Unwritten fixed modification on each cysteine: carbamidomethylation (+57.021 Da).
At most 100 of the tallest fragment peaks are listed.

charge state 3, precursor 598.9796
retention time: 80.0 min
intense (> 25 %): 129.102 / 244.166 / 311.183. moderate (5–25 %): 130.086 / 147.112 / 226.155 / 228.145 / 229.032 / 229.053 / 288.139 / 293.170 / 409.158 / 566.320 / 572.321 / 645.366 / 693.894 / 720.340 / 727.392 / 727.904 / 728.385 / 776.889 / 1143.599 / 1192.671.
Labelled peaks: 147.112: y1 +K | 244.166: y2 +P | 1192.671: y10 | 645.366: y11++ +P | 693.894: y12++ +P | 228.145: b2 +RA | 409.158: b3 +T[+79.9663] | 129.102: y1-H2O | 130.086: y1-NH3 | 226.155: y2-H2O | 311.183: b3-H3PO4 | 727.392: b13-H3PO4++ | 566.320: precursor-H3PO4+++
First choice: RAT[+79.9663]PPPEPLRNELPK (confidence 90%)
Modified residues: phosphorylation on T3; Calculated monoisotopic mass: 1793.9189 Da; Intensity explained: 81%; Cleavages seen: 6 of 14; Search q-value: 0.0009; Protein: Lysine-specific demethylase 9 (dpy-21, Q9GRZ3); Residues: 563-577; Neutral mass: 1793.917 Da; Stretches of unproven order: R1-A2, P6-L13

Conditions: The biological material was derived from Caenorhabditis elegans. Protease for the digest: trypsin. MS instrument: Q Exactive HF | fragmentation: HCD.